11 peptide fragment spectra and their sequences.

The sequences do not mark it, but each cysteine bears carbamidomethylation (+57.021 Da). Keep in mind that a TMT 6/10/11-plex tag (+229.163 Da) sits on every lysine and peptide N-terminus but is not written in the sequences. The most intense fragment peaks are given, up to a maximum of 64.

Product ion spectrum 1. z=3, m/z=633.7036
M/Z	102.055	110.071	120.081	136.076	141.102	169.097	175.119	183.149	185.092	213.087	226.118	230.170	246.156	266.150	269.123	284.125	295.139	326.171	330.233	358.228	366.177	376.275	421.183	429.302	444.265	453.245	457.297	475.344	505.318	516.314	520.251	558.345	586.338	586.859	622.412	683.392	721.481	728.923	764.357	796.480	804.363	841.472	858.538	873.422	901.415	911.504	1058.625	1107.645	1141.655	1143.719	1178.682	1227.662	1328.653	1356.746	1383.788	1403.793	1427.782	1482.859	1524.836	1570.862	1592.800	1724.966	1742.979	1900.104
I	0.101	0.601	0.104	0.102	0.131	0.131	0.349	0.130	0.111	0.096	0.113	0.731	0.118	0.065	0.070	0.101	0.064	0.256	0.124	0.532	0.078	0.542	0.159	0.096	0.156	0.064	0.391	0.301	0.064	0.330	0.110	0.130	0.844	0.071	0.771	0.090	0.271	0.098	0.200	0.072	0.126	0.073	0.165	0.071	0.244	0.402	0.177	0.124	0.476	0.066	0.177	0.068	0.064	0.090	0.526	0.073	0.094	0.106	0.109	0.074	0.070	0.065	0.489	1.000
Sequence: VDGAKELPDVLER (90%)
PTMs: only the fixed ones; Elemental formula: C78[13C]8H145N19[15N]2O26; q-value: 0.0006; Order taken from the database: G3-E6, L7-D9, L11-E12
Ion assignments: imm E at 102.055, y1 at 175.119, tag ion at 230.170, b2 at 444.265, y4 at 516.314, b9-H2O++ at 683.392, y7 at 841.472, b6 at 1058.625, b9 at 1383.788, b10 at 1482.859, y12 at 1570.862

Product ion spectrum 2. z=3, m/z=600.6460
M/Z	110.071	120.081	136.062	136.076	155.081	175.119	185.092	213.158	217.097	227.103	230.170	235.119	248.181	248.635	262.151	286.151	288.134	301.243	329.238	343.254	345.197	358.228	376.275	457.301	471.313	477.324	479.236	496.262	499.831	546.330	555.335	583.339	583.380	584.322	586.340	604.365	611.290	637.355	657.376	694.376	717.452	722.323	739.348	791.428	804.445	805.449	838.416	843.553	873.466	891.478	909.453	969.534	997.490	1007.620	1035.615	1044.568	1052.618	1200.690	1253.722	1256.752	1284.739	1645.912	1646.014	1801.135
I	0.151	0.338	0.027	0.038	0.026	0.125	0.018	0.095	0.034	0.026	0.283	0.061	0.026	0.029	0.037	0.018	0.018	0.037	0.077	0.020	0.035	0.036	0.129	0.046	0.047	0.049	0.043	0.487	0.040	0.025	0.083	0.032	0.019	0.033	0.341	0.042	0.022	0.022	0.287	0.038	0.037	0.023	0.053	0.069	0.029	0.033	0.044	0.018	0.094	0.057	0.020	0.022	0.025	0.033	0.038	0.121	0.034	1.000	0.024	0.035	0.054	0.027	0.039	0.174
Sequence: GALDAFSAVQDPHSR (99%)
PTMs: only the fixed ones; Elemental formula: C75[13C]4H123N22[15N]O25; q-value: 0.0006; Order taken from the database: G1-A2, P12-H13
Ion assignments: imm H at 110.071, imm F at 120.081, y1 at 175.119, tag ion at 230.170, int PH at 235.119, y4++ at 248.635, y2 at 262.151, b2 at 358.228, b3 at 471.313, y4-NH3 at 479.236, y4 at 496.262, b4 at 586.340, y5 at 611.290, b5 at 657.376, y6-NH3 at 722.323, y6 at 739.348, b6 at 804.445, y7 at 838.416, b7-H2O at 873.466, b7 at 891.478, y8 at 909.453

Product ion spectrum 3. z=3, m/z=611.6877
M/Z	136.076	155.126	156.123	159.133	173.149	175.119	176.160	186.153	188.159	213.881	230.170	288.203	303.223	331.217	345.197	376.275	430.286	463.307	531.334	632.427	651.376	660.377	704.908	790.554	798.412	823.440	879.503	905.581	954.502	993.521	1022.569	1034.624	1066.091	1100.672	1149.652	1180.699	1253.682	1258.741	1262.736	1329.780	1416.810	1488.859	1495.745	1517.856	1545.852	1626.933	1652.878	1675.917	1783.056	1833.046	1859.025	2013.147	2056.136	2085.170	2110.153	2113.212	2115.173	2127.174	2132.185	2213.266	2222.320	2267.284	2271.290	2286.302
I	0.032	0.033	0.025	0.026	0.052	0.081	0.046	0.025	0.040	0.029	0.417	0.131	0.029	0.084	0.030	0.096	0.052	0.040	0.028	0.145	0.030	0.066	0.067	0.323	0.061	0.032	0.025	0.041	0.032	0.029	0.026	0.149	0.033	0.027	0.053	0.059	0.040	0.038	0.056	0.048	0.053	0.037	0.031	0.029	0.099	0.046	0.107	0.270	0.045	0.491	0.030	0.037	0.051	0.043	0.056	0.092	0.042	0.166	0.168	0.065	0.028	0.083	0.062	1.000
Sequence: DVLKGESAASEIR (90%)
PTMs: only the fixed ones; Elemental formula: C73[13C]8H139N19[15N]2O26; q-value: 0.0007; Order taken from the database: V2-E6, S7-A8
Ion assignments: y1 at 175.119, tag ion at 230.170, y2 at 288.203, b1 at 345.197, b6 at 1100.672, b8 at 1258.741, b9 at 1329.780, b10 at 1416.810, y12 at 1488.859, a11 at 1517.856, b11 at 1545.852, p at 1833.046

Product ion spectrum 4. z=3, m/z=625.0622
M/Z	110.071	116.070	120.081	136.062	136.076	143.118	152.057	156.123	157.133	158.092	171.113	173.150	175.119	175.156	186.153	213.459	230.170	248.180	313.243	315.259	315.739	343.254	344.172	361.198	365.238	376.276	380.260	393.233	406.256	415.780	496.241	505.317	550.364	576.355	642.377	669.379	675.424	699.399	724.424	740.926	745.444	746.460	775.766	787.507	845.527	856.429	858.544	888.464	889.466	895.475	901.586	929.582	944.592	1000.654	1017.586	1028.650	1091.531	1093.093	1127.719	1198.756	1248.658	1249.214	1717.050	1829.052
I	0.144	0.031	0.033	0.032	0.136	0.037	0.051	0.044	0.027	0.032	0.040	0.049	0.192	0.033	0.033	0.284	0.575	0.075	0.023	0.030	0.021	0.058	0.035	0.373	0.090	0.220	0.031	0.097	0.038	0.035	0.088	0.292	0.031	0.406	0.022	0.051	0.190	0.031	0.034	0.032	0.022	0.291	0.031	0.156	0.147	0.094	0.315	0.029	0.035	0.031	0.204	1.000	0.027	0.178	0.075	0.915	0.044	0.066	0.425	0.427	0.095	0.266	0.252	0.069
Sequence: KAEAAVVAVAEK (99%)
PTMs: only the fixed ones; Elemental formula: C76[13C]12H152N17[15N]3O23; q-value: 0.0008; Order taken from the database: K1-E3
Ion assignments: int AV-CO at 143.118, int AV at 171.113, tag ion at 230.170, y1 at 376.276, y2 at 505.317, y3 at 576.355, y4 at 675.424, y5 at 746.460, b3 at 787.507, y6 at 845.527, b4 at 858.544, a5 at 901.586, b5 at 929.582, y7 at 944.592, a6 at 1000.654, b6 at 1028.650, b7 at 1127.719, b8 at 1198.756

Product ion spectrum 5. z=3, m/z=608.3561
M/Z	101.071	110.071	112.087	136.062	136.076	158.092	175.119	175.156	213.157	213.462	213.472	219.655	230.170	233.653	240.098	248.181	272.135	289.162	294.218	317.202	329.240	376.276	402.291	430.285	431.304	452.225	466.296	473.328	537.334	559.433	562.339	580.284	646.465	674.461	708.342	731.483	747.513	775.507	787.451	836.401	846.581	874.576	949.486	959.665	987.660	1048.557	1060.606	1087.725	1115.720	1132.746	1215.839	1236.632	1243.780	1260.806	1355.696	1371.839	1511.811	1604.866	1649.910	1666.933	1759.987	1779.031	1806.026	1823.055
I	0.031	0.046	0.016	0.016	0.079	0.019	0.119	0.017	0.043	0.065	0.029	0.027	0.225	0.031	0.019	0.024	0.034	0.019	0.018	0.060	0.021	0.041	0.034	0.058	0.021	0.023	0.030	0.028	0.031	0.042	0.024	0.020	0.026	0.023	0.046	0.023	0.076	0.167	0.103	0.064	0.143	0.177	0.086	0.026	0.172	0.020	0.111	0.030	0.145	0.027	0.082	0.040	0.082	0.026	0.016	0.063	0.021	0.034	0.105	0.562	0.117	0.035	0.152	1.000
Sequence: KSTVLQQQYNR (99%)
PTMs: only the fixed ones; Elemental formula: C74[13C]8H137N21[15N]2O23; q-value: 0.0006; Order taken from the database: none
Ion assignments: imm Q at 101.071, imm R-NH3 at 112.087, imm Y at 136.076, y1-NH3 at 158.092, y1 at 175.119, tag ion at 230.170, y2-NH3 at 272.135, y2 at 289.162, b1++ at 294.218, y3 at 452.225, a1 at 559.433, y4 at 580.284, a2 at 646.465, b2 at 674.461, y5 at 708.342, a3 at 747.513, b3 at 775.507, y6 at 836.401, a4 at 846.581, b4 at 874.576, y7 at 949.486, a5 at 959.665, b5 at 987.660, y8 at 1048.557, a6 at 1087.725, b6 at 1115.720, y10 at 1236.632, b7 at 1243.780, b8 at 1371.839, p at 1823.055

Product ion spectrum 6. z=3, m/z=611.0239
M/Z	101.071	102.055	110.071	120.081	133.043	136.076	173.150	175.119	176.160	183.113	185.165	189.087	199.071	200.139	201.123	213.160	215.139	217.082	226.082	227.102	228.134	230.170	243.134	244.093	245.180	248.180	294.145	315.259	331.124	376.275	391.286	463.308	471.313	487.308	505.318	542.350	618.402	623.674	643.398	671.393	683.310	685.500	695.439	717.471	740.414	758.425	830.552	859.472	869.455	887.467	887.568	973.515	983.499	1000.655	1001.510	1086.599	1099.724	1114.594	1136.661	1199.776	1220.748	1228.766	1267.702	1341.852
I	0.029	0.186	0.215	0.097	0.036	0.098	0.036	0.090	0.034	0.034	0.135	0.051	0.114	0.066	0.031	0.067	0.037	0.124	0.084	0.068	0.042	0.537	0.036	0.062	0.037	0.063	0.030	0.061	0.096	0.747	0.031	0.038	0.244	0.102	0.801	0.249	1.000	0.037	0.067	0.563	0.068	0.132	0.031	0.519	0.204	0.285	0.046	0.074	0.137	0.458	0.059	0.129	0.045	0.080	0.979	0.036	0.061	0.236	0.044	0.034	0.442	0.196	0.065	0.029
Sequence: IQAESENIVLEK (99%)
PTMs: only the fixed ones; Elemental formula: C75[13C]8H141N17[15N]2O26; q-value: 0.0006; Order taken from the database: I1-Q2
Ion assignments: imm Q at 101.071, imm E at 102.055, int IV-CO at 185.165, int ES-CO at 189.087, int ES-H2O at 199.071, int NI-CO at 200.139, int IV at 213.160, int LE-CO at 215.139, int ES at 217.082, int EN-H2O at 226.082, int NI at 228.134, tag ion at 230.170, int LE at 243.134, int EN at 244.093, a1 at 315.259, int SEN at 331.124, y1 at 376.275, b2 at 471.313, y2-H2O at 487.308, y2 at 505.318, b3 at 542.350, y3 at 618.402, a4 at 643.398, b4 at 671.393, y4 at 717.471, b5-H2O at 740.414, b5 at 758.425, y5 at 830.552, a6 at 859.472, b6-H2O at 869.455, b6 at 887.467, a7 at 973.515, b7-H2O at 983.499, b7 at 1001.510, a8 at 1086.599, b8 at 1114.594

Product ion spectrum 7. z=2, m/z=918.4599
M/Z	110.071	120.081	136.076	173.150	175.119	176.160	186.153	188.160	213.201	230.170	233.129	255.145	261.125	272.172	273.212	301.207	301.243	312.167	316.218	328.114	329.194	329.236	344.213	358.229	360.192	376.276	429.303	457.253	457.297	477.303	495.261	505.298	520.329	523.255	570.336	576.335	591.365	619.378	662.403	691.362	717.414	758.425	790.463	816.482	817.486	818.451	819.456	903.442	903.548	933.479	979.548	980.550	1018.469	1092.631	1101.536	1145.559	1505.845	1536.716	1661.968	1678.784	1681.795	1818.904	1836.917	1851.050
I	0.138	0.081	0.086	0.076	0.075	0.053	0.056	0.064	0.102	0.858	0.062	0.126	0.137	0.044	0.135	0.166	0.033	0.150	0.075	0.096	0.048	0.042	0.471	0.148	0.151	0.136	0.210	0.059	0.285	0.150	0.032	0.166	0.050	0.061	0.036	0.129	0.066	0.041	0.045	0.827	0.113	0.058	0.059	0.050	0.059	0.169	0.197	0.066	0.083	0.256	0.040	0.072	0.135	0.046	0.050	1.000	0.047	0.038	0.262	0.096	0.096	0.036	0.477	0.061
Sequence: AGFADPDDFTLGAGPR (99%)
PTMs: only the fixed ones; Elemental formula: C79[13C]4H123N20[15N]O26; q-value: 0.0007; Order taken from the database: P6-D7, F9-T10, G12-A13
Ion assignments: imm F at 120.081, y1 at 175.119, tag ion at 230.170, y2-NH3 at 255.145, y2 at 272.172, a1 at 273.212, b1 at 301.207, y3-NH3 at 312.167, int DPD at 328.114, y3 at 329.194, b2 at 358.229, y5 at 457.253, a3 at 477.303, b3 at 505.298, y6 at 570.336, b4 at 576.335, b5 at 691.362, y8 at 818.451, b7 at 903.442, y9 at 933.479, b8 at 1018.469, y11 at 1145.559

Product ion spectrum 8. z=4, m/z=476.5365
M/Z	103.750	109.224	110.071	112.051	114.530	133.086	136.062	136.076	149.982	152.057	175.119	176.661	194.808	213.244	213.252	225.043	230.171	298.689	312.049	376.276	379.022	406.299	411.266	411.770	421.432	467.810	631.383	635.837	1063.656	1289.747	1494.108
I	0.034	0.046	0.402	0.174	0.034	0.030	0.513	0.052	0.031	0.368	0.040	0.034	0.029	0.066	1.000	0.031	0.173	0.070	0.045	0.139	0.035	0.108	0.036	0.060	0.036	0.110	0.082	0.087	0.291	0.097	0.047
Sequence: KAYLEPEHTK (99%)
PTMs: only the fixed ones; Elemental formula: C79[13C]12H146N17[15N]3O23; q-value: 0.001; Order taken from the database: K1-Y3, P6-E7, H8-T9
Ion assignments: imm H at 110.071, imm Y at 136.076, tag ion at 230.171, y3-H2O++ at 298.689, y1 at 376.276, b3++ at 411.266, b4++ at 467.810, b5 at 1063.656, b7 at 1289.747

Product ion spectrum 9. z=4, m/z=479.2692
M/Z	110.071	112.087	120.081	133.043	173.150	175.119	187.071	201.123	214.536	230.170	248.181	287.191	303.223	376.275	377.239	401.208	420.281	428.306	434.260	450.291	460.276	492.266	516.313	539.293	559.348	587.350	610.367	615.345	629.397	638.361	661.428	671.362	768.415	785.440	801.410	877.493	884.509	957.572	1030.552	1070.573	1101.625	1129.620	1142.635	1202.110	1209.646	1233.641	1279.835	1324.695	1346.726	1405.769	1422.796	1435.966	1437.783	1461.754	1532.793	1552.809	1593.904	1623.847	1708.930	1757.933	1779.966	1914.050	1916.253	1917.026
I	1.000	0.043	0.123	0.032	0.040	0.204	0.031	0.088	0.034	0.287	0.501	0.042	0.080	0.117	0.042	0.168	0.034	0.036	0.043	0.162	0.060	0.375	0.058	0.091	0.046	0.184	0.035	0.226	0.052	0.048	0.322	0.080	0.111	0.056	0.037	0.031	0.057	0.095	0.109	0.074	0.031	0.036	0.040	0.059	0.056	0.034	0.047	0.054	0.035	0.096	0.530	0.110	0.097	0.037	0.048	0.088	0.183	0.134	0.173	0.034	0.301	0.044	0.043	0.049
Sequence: FDPVRGEVPPRYPR (90%)
PTMs: only the fixed ones; Elemental formula: C85[13C]4H137N24[15N]O22; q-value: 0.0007; Order taken from the database: P3-R5, G6-E7, P9-P13
Ion assignments: imm R-NH3 at 112.087, imm F at 120.081, y1 at 175.119, tag ion at 230.170, b1 at 377.239, b2 at 492.266, int PVRGE at 539.293, int PVRGEV at 638.361, y5-NH3 at 671.362, y6-NH3 at 768.415, y6 at 785.440, y7 at 884.509, b7 at 1030.552, y9 at 1070.573, a8 at 1101.625, b8 at 1129.620, b9-NH3 at 1209.646, y12-NH3 at 1405.769, y12 at 1422.796, p at 1914.050

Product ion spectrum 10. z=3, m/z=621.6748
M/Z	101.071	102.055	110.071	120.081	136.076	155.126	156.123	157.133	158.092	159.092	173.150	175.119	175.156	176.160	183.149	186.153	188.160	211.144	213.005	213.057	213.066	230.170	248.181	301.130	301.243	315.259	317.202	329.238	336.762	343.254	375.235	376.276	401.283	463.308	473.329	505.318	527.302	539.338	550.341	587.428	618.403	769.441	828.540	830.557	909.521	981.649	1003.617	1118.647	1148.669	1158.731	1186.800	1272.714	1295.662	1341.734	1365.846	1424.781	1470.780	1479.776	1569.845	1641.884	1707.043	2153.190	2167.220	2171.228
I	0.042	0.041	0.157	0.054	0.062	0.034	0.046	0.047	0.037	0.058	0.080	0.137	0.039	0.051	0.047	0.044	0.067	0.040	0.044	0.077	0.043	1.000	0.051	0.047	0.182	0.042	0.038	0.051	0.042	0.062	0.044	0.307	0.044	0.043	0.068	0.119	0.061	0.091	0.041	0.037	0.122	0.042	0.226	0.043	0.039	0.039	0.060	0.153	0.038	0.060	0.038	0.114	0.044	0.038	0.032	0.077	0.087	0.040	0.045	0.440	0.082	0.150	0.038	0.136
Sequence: VM[Oxidation]DKYTFELSR (90%)
PTMs: oxidation on M2; Elemental formula: C78[13C]8H137N17[15N]2O24S; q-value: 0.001; Order taken from the database: M2-D3, K4-E8, L9-S10
Ion assignments: imm E at 102.055, imm F at 120.081, imm Y at 136.076, y1-NH3 at 158.092, y1 at 175.119, tag ion at 230.170, a1 at 301.243, b1 at 329.238, y3 at 375.235, b3-CH4SO at 527.302, b6-CH4SO at 1148.669, y8 at 1272.714, b7-H2O at 1341.734, b8-CH4SO at 1424.781, b8-H2O at 1470.780

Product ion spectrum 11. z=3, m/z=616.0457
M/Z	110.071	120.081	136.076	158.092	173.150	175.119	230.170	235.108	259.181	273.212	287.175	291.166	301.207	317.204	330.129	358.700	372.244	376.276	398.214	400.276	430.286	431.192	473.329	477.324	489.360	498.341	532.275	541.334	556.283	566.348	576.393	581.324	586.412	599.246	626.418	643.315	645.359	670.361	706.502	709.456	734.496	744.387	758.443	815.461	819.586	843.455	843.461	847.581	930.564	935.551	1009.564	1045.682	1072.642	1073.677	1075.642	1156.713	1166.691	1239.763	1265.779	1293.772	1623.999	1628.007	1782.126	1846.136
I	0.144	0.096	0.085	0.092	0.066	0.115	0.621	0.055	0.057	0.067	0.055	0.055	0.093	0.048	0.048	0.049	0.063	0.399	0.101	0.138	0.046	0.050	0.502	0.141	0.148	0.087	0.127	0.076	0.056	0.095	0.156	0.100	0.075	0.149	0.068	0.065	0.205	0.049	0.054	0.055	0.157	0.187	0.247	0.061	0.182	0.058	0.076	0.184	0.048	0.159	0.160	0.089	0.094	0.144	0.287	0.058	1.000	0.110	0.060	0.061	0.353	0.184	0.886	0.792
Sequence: FKIPEM[Oxidation]HLK (99%)
PTMs: oxidation on M6; Elemental formula: C78[13C]12H147N16[15N]3O19S; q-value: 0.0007; Order taken from the database: F1-K2, P4-E5
Ion assignments: imm H at 110.071, imm F at 120.081, tag ion at 230.170, y1 at 376.276, y2 at 489.360, y3 at 626.418, a2 at 706.502, y4-CH4SO at 709.456, b2 at 734.496, a3 at 819.586, b3 at 847.581, y6-CH4SO at 935.551, a5 at 1045.682, b5 at 1073.677, b6-CH4SO at 1156.713, b7-CH4SO at 1293.772

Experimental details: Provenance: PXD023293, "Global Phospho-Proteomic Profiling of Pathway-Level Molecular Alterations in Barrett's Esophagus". The sample material stems from Homo sapiens. The digesting enzyme was trypsin. The mass spectrometer used for acquisition was Q Exactive HF-X. Peaks come from MaxQuant's processed lists, in which most multiply charged fragments are given as 1+.